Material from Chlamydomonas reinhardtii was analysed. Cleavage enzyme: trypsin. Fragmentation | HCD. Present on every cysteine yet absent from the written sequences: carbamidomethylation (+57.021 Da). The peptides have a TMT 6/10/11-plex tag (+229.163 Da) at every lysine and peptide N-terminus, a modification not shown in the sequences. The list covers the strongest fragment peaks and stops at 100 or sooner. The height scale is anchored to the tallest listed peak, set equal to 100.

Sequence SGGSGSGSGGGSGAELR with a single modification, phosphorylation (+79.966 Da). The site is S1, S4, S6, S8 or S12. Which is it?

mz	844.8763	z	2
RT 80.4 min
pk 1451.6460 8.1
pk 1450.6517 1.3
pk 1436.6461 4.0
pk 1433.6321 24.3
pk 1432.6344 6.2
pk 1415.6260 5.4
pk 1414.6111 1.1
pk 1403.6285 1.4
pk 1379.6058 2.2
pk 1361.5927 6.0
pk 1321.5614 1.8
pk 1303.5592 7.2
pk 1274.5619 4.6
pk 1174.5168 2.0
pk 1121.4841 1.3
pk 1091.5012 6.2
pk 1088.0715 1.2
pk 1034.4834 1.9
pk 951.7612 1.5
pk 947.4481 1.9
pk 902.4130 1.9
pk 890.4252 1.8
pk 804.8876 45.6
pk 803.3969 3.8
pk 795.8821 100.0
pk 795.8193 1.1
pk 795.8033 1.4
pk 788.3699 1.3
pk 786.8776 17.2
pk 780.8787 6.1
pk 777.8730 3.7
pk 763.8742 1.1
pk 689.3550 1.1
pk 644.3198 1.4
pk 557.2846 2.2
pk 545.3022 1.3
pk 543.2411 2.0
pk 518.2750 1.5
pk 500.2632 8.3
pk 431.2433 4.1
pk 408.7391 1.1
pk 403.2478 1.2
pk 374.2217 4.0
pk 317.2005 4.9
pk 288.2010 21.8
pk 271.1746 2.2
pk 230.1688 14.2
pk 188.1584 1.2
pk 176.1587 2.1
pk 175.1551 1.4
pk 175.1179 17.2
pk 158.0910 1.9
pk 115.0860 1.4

The evidence from y12 at 1034.4834 and y13 at 1091.5012 fits S4 and not S6. The observation of b1 at 317.2005, b2 at 374.2217 and b3 at 431.2433 is consistent with S4 and inconsistent with S1. Modification at S4 explains y11 at 947.4481, y12 at 1034.4834 and y13 at 1091.5012; modification at S8 does not. The modification lies on S4, hence SGGS(+79.97)GSGSGGGSGAELR.

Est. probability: 0.98
Interpreted peaks: 175.1179 [y1], 288.2010 [y2], 545.3022 [y5], 689.3550 [y7], 803.3969 [y9], 890.4252 [y10], 947.4481 [y11], 1034.4834 [y12], 1091.5012 [y13], 317.2005 [b1], 374.2217 [b2], 431.2433 [b3], 158.0910 [y1-NH3], 271.1746 [y2-NH3], 1274.5619 [y16-H3PO4], 500.2632 [b4-H3PO4], 557.2846 [b5-H3PO4], 644.3198 [b6-H3PO4], 788.3699 [b8-H3PO4], 902.4130 [b10-H3PO4], 1174.5168 [b14-H3PO4], 1303.5592 [b15-H3PO4], 403.2478 [a3], 795.8821 [prec-H3PO4++], 230.1688 [cleaved tag]